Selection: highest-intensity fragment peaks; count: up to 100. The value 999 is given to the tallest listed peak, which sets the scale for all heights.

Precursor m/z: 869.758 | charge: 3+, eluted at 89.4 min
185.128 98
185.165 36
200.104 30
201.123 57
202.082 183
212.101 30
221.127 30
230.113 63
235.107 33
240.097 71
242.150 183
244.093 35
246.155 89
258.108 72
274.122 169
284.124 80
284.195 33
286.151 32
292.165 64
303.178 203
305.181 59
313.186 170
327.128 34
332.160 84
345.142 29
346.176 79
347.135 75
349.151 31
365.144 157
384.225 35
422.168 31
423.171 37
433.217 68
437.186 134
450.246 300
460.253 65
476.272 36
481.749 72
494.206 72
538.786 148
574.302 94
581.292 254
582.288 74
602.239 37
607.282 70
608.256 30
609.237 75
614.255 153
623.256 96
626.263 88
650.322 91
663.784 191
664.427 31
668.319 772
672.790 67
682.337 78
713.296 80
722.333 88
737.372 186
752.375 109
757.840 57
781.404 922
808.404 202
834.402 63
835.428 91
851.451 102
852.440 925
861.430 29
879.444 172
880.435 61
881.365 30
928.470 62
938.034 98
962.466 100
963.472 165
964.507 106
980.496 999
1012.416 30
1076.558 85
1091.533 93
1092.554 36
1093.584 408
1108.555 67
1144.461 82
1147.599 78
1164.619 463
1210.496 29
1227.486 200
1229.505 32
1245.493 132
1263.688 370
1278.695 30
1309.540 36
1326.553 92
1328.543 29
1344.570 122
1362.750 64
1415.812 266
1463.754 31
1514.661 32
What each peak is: 185.128 -> int AL | 200.104 -> int QA | 201.123 -> int TV | 202.082 -> b2+ | 212.101 -> int TQ-H2O | 230.113 -> int TQ | 235.107 -> int FS | 242.150 -> int LQ | 244.093 -> int QD | 246.155 -> y2+ | 284.195 -> int VAL | 286.151 -> y3-NH3+ | 303.178 -> y3+ | 313.186 -> int ALQ | 327.128 -> int TQD-H2O | 345.142 -> int TQD | 347.135 -> b3-H2O+ | 349.151 -> int GGFS | 365.144 -> b3+ | 384.225 -> int ALQA | 422.168 -> b4+ | 423.171 -> int SMFG | 433.217 -> y4-NH3+ | 450.246 -> y4+ | 481.749 -> y9-H2O++ | 538.786 -> y10-NH3++ | 574.302 -> y11-NH3++ | 581.292 -> y5+ | 609.237 -> b6-NH3+ | 626.263 -> b6+ | 668.319 -> y6+ | 713.296 -> b7+ | 781.404 -> y7+ | 852.440 -> y8+ | 963.472 -> y9-NH3+ | 980.496 -> y9+ | 1076.558 -> y10-NH3+ | 1093.584 -> y10+ | 1144.461 -> b11+ | 1147.599 -> y11-NH3+ | 1164.619 -> y11+ | 1227.486 -> b12-H2O+ | 1245.493 -> b12+ | 1263.688 -> y12+ | 1326.553 -> b13-H2O+ | 1344.570 -> b13+ | 1362.750 -> y13+ | 1514.661 -> b15+
Sequence: NSYGGFSSTQDTVVALQALSMFGAR
Confidence in the match: near certain, 99%
Bonds covered: 18 of 24; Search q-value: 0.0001; Organism: Dreissena polymorpha; Neutral mass: 2606.252 Da
Looks chimeric with: LC(cam)YVALDFEQEMQTAASSSSLEK, charge 3, m/z 869.74; its peaks: 274.122 -> b2+ | 437.186 -> b3+ | 476.272 -> y4+ | 737.372 -> y7+ | 808.404 -> y8+ | 879.444 -> y9+ | 1108.555 -> y11+

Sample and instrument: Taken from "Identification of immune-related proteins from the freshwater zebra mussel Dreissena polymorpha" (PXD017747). Sample origin: Dreissena polymorpha. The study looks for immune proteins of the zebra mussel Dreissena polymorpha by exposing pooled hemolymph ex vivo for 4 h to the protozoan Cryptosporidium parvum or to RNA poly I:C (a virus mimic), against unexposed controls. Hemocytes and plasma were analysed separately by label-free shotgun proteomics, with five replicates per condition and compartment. The protein sample was treated with trypsin for digestion. Note that the instrument was Q Exactive HF.